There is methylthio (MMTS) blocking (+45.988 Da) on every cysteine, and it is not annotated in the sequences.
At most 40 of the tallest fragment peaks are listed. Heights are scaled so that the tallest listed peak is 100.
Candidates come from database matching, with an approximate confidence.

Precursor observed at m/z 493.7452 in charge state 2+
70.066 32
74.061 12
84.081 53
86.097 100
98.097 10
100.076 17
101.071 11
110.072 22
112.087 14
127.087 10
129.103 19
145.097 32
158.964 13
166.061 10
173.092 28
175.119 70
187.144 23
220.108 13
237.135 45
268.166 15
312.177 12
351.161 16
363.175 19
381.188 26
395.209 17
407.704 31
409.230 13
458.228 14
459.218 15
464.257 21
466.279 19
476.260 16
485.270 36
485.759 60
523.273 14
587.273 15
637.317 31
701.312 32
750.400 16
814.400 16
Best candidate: ATLNQM(ox)HR
Confidence: 0.99
Modifications: oxidation on M6 | Elemental formula: C39H67N15O13S | Theoretical neutral mass: 985.4763 Da | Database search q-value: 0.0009 | From protein: Small ribosomal subunit protein uS12m (MRPS12, O15235) | Taxon: Homo sapiens | Precursor neutral mass: 985.476 Da | Termini: one end was not made by the enzyme
What each peak is:
- 175.119: y1
- 312.177: y2
- 459.218: y3
- 587.273: y4
- 701.312: y5
- 351.161: y5(2+)
- 814.400: y6
- 407.704: y6(2+)
- 458.228: y7(2+)
- 173.092: b2
- 523.273: y4-64
- 637.317: y5-64
- 750.400: y6-64
- 268.166: b3-18
- 145.097: a2
- 74.061: immonium T
- 86.097: immonium L/I
- 101.071: immonium Q
- 110.072: immonium H
- 112.087: immonium R-17

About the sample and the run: Source species: Homo sapiens. The study identifies PHF3 as a reader of the phosphorylated RNA polymerase II C-terminal domain and a regulator of transcription and mRNA stability. This dataset maps the PHF3 interactome: FLAG-tagged PHF3 was transiently expressed in HEK293T cells and immunoprecipitated with anti-FLAG beads, with empty-vector immunoprecipitations as controls, across several independent experiments. Recorded for this sample: strain: HEK293T; material: cells (anti-FLAG immunoprecipitate); time: 48 h after transfection; extract: glycine eluate, trypsin digest. The proteins underwent trypsin digestion. Data were collected with HCD fragmentation on Q Exactive.